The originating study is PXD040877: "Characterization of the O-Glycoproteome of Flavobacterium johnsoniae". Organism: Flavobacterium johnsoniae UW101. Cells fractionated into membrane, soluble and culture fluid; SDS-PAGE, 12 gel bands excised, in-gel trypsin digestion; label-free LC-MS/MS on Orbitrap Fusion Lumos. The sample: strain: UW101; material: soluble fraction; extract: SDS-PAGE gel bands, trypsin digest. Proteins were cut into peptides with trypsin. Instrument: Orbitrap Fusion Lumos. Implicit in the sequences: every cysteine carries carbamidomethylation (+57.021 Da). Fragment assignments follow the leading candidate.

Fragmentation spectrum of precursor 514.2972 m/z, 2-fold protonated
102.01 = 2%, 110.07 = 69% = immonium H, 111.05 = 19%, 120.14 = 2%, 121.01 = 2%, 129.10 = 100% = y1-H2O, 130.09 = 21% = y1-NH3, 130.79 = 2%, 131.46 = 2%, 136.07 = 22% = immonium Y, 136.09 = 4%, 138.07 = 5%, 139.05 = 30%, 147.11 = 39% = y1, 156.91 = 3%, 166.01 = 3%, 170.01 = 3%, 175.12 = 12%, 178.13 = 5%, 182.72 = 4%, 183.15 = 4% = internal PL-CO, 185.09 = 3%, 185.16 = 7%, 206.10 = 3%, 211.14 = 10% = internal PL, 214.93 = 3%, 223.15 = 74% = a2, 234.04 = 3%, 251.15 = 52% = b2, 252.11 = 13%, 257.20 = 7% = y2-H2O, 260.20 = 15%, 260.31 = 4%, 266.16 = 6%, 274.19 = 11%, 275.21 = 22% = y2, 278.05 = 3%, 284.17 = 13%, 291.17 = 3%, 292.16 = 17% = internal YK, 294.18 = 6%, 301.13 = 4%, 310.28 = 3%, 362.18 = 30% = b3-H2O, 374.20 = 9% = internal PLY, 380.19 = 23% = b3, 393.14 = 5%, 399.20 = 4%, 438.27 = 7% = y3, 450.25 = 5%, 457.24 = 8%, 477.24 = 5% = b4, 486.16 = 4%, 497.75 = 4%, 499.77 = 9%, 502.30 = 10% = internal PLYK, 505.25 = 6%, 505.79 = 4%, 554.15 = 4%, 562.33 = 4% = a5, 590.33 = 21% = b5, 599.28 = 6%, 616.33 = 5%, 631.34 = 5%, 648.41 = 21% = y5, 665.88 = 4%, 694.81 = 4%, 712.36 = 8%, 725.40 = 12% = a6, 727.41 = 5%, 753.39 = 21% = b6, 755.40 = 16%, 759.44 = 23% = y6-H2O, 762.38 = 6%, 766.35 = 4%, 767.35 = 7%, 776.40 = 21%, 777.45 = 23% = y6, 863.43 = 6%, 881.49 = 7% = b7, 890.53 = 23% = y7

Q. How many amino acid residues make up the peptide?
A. 8 amino acid residues.

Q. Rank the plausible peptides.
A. HIEPLYKK 99%

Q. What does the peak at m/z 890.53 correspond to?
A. The m/z 890.53 peak is y7, meaning the last 7 residues (IEPLYKK), charge 1+.

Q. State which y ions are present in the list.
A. y1, y2, y3, y5, y6 and y7.

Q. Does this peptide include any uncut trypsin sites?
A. 1, after K7.

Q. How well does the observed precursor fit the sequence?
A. The theoretical m/z is 514.3004, which gives an error of -6.2 ppm.